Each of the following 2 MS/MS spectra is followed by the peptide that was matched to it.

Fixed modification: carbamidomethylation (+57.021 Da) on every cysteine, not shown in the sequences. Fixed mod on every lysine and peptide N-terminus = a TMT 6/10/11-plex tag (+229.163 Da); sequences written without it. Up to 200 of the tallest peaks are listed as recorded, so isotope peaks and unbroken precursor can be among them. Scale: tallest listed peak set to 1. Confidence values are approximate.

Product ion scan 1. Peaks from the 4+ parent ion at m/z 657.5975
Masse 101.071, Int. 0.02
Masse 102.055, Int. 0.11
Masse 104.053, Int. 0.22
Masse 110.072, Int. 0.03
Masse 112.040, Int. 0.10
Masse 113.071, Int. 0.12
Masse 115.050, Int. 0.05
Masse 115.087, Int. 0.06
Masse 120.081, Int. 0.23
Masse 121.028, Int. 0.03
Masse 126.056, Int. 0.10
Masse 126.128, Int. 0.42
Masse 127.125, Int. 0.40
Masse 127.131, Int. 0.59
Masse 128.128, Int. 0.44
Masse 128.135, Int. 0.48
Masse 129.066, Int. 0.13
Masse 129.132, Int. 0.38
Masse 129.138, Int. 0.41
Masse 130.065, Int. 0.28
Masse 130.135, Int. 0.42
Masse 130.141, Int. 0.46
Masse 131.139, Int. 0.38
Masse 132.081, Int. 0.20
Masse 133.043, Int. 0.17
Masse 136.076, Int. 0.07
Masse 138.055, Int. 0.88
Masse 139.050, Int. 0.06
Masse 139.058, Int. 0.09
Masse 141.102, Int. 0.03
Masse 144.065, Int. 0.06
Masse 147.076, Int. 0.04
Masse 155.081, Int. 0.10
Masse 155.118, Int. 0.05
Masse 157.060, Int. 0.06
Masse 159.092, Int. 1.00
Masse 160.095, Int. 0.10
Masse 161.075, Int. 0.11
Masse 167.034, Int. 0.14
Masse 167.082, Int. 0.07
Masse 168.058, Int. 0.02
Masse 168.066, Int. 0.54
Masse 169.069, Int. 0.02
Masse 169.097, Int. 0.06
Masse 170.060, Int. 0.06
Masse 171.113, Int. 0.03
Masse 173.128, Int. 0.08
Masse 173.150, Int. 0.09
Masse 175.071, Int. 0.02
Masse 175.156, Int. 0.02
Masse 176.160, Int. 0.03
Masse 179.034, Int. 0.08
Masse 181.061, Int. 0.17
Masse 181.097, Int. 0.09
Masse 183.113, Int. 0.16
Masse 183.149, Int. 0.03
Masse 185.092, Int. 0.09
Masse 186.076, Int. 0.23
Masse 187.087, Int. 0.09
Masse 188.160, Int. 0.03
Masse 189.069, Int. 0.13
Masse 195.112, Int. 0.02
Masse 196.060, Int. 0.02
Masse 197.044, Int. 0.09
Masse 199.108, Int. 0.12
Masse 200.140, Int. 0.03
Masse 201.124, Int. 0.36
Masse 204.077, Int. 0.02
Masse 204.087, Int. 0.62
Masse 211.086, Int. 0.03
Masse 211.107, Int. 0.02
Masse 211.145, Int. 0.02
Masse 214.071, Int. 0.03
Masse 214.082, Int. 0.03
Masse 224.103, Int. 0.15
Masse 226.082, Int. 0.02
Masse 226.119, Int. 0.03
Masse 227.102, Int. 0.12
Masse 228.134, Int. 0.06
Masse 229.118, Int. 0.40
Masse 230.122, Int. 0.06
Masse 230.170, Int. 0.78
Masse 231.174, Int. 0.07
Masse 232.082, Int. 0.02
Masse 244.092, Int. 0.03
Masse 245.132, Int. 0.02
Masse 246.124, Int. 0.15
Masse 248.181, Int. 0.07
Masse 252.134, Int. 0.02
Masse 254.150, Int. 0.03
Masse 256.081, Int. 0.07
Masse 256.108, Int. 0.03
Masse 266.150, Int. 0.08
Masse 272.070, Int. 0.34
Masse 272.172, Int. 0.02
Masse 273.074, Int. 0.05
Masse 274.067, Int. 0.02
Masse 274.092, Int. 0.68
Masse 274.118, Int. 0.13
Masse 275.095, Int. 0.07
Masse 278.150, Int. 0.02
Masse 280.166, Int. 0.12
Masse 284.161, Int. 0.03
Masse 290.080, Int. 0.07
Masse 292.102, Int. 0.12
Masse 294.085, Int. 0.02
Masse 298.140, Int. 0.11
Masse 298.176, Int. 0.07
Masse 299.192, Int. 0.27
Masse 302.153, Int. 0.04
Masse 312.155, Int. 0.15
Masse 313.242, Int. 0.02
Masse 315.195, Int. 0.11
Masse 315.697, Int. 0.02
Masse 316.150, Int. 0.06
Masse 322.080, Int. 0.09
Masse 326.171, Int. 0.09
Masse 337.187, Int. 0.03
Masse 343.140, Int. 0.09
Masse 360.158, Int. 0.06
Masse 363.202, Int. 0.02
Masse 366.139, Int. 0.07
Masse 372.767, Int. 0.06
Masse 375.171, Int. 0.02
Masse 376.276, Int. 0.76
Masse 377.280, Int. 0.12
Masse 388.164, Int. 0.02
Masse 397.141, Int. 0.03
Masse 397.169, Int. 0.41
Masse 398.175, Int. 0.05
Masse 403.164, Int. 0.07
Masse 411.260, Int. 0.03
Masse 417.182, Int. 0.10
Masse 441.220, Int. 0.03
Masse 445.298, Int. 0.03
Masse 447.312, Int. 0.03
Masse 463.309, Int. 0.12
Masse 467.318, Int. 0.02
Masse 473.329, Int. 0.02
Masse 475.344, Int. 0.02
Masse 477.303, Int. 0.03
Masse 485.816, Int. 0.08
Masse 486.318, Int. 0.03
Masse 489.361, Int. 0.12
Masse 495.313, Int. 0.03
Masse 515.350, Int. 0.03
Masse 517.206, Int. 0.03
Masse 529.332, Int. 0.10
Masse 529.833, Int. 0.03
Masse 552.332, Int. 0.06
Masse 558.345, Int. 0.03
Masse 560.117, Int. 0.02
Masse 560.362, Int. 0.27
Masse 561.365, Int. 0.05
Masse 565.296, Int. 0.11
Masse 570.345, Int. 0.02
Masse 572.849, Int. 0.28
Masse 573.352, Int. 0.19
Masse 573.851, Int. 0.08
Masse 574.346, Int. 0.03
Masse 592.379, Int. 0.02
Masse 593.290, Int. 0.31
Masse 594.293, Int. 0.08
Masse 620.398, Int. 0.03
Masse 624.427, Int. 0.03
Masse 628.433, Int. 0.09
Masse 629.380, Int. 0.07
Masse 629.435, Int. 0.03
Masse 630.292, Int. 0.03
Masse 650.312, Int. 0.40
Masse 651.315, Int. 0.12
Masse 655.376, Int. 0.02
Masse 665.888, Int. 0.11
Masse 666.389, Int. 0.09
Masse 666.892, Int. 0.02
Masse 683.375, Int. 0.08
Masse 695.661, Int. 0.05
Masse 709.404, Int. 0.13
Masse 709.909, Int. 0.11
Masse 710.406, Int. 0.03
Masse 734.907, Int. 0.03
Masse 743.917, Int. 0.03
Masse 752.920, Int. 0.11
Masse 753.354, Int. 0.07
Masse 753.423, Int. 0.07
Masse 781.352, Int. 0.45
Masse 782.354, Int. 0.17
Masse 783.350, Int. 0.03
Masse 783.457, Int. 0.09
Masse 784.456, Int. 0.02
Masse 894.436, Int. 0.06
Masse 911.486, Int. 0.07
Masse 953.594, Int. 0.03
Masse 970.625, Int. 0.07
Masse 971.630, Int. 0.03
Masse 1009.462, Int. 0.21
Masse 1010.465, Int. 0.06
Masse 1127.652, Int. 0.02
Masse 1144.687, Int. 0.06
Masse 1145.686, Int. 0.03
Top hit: S[+79.9663]PVGMLDLSSWSSPEVLRK at M+1
Probability correct: 99%
Alternatives: none found
Peak labels:
  102.055 imm(E)
  104.053 imm(M)
  126.128 reporter
  127.125 reporter
  127.131 reporter
  128.128 reporter
  128.135 reporter
  129.132 reporter
  129.138 reporter
  130.135 reporter
  130.141 reporter
  131.139 reporter
  159.092 imm(W)
  160.095 imm(W) isotope
  230.170 whole tag
  231.174 whole tag isotope
  254.150 PVG internal
  298.140 DLS-H2O internal
  302.153 GML internal
  316.150 DLS internal
  326.171 PEV internal
  360.158 MLD internal
  372.767 y4^2+
  376.276 y1
  377.280 y1 isotope
  397.169 b1
  398.175 b1 isotope
  417.182 GMLD internal
  477.303 y6-NH3^2+
  485.816 y6^2+
  486.318 y6^2+ isotope
  495.313 b3-H3PO4
  515.350 y2-NH3
  529.332 y7^2+
  529.833 y7^2+ isotope
  552.332 b4-H3PO4
  565.296 a3
  572.849 y8^2+
  573.352 y8^2+ isotope
  573.851 y8^2+ 2nd isotope
  574.346 y8^2+ 3rd isotope
  593.290 b3
  594.293 b3 isotope
  628.433 y3-NH3
  629.435 y3-NH3 isotope
  650.312 b4
  651.315 b4 isotope
  665.888 y9^2+
  666.389 y9^2+ isotope
  666.892 y9^2+ 2nd isotope
  683.375 b5-H3PO4
  709.404 y10^2+
  709.909 y10^2+ isotope
  710.406 y10^2+ 2nd isotope
  743.917 y11-H2O^2+
  752.920 y11^2+
  753.354 a5
  753.423 y11^2+ isotope
  781.352 b5
  782.354 b5 isotope
  783.350 b5 2nd isotope
  894.436 b6
  911.486 b7-H3PO4
  953.594 y6-NH3
  970.625 y6
  971.630 y6 isotope
  1009.462 b7
  1010.465 b7 isotope
  1144.687 y8
  1145.686 y8 isotope

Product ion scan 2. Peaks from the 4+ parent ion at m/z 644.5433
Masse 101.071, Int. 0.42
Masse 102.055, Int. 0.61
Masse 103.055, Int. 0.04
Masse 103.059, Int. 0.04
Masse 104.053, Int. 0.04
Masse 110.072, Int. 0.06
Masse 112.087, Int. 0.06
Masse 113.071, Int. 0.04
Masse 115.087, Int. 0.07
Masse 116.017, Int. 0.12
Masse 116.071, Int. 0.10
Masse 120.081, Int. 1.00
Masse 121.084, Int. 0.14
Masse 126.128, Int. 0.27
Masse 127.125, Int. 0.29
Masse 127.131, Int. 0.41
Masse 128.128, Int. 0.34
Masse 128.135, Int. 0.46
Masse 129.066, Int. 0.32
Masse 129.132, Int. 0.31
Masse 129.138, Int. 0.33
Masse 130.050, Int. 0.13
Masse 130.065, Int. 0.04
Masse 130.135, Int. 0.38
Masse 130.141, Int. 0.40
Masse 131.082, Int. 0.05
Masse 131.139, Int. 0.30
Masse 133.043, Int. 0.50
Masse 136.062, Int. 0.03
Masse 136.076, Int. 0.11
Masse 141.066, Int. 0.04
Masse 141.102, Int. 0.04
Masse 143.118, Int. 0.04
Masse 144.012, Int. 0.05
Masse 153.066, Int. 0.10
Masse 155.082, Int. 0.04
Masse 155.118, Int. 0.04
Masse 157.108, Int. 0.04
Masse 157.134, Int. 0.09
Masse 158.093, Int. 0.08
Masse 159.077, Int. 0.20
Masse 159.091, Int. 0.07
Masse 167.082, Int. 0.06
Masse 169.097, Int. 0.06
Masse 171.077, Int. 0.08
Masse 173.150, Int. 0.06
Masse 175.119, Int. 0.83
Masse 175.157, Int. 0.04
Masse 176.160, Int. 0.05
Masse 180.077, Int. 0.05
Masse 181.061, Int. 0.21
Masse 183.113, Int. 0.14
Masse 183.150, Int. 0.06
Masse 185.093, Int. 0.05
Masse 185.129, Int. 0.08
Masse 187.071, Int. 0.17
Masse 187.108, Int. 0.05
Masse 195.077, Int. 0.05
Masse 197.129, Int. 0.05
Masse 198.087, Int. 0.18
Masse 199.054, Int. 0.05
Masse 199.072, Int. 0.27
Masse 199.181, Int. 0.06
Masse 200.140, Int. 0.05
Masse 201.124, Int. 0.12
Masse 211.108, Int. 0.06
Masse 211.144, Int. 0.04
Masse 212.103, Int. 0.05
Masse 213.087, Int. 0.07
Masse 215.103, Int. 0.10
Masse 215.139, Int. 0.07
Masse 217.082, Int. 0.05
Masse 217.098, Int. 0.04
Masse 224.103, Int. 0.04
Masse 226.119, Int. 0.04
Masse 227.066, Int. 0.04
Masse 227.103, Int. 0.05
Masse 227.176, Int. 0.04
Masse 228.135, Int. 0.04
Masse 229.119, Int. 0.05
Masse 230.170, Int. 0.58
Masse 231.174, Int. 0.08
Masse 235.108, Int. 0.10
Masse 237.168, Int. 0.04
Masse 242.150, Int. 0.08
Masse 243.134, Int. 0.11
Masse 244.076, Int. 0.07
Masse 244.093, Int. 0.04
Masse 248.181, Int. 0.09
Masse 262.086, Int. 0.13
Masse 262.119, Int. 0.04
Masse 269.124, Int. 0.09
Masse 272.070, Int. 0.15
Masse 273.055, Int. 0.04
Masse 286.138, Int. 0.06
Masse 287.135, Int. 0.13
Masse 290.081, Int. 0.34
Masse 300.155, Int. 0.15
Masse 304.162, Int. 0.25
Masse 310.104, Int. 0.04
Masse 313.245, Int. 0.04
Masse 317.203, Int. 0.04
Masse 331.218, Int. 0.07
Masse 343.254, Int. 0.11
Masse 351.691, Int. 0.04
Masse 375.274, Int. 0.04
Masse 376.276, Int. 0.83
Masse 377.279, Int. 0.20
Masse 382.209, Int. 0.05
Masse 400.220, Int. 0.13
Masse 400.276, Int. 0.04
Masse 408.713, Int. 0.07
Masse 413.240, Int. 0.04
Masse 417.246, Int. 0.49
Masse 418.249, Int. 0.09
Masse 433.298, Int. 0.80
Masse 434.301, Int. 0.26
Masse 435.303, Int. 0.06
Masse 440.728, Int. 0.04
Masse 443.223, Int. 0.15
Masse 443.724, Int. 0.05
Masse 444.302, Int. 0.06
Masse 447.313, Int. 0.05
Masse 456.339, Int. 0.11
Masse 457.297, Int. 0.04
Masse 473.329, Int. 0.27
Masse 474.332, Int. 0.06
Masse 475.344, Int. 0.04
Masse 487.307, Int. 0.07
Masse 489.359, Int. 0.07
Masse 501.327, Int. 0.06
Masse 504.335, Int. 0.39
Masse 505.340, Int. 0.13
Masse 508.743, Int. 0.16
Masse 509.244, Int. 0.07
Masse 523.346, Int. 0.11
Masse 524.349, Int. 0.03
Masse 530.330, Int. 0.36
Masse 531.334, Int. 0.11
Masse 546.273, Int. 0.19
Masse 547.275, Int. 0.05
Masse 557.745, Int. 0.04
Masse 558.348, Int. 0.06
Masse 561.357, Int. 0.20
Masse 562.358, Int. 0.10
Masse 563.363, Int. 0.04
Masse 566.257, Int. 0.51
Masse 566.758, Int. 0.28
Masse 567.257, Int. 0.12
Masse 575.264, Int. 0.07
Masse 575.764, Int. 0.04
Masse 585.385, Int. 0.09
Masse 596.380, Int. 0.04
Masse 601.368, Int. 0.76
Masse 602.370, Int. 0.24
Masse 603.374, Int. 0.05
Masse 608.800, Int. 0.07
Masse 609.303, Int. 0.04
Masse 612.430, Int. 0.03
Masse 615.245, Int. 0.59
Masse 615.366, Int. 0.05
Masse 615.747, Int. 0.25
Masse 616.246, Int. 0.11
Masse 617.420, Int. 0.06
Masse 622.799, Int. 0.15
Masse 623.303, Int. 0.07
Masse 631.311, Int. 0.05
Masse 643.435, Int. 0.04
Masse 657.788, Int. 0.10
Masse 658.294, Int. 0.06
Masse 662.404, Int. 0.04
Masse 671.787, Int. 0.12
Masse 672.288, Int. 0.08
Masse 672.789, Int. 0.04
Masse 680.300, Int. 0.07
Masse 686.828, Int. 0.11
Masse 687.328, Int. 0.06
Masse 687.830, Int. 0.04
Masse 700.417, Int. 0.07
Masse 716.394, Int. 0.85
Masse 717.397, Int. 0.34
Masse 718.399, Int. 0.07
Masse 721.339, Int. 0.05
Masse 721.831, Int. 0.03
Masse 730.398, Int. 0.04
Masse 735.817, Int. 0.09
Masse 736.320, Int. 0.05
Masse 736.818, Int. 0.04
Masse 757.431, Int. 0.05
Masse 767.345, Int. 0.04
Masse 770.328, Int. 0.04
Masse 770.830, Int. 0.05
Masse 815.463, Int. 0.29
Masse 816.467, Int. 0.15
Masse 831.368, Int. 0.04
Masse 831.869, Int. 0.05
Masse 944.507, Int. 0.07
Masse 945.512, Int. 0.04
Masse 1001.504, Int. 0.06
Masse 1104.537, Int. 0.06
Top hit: SNDRNS[+79.9663]MDIQCEVDALLER at M+1
Probability correct: 95%
Alternatives: none found
Peak labels:
  101.071 imm(Q)
  102.055 imm(E)
  103.059 imm(E) isotope
  104.053 imm(M)
  112.087 imm(R-NH3)
  126.128 reporter
  127.125 reporter
  127.131 reporter
  128.128 reporter
  128.135 reporter
  129.132 reporter
  129.138 reporter
  130.135 reporter
  130.141 reporter
  131.139 reporter
  133.043 imm(C(cam))
  157.108 y1-H2O
  158.093 y1-NH3
  175.119 y1
  230.170 whole tag
  231.174 whole tag isotope
  286.138 VDA internal
  287.135 y2-NH3
  300.155 DAL internal
  304.162 y2
  317.203 b1
  351.691 b4^2+
  400.220 y3-NH3
  408.713 b5^2+
  413.240 b2-H2O
  417.246 y3
  418.249 y3 isotope
  443.223 b6-H3PO4^2+
  443.724 b6-H3PO4^2+ isotope
  508.743 b7-H3PO4^2+
  509.244 b7-H3PO4^2+ isotope
  530.330 y4
  531.334 y4 isotope
  546.273 b3
  547.275 b3 isotope
  566.257 b8-H3PO4^2+
  566.758 b8-H3PO4^2+ isotope
  567.257 b8-H3PO4^2+ 2nd isotope
  601.368 y5
  602.370 y5 isotope
  603.374 y5 2nd isotope
  615.245 b8^2+
  615.747 b8^2+ isotope
  616.246 b8^2+ 2nd isotope
  622.799 b9-H3PO4^2+
  623.303 b9-H3PO4^2+ isotope
  671.787 b9^2+
  672.288 b9^2+ isotope
  672.789 b9^2+ 2nd isotope
  686.828 b10-H3PO4^2+
  687.328 b10-H3PO4^2+ isotope
  687.830 b10-H3PO4^2+ 2nd isotope
  716.394 y6
  717.397 y6 isotope
  718.399 y6 2nd isotope
  735.817 b10^2+
  736.320 b10^2+ isotope
  736.818 b10^2+ 2nd isotope
  815.463 y7
  816.467 y7 isotope
  831.368 b12-H3PO4^2+
  831.869 b12-H3PO4^2+ isotope
  944.507 y8
  945.512 y8 isotope
  1104.537 y9

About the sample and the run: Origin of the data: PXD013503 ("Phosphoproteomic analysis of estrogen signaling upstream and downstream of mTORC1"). The analysed material came from Homo sapiens. The study examines how estrogen signaling in breast cancer cells acts upstream and downstream of mTORC1 by comparing phosphoproteomes of cells treated with estrogen alone or with estrogen plus the mTOR inhibitor rapamycin. The samples were TMT-labelled and pooled, and each run holds all conditions mixed. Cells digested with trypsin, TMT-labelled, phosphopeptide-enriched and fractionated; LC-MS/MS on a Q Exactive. MS instrument: Q Exactive.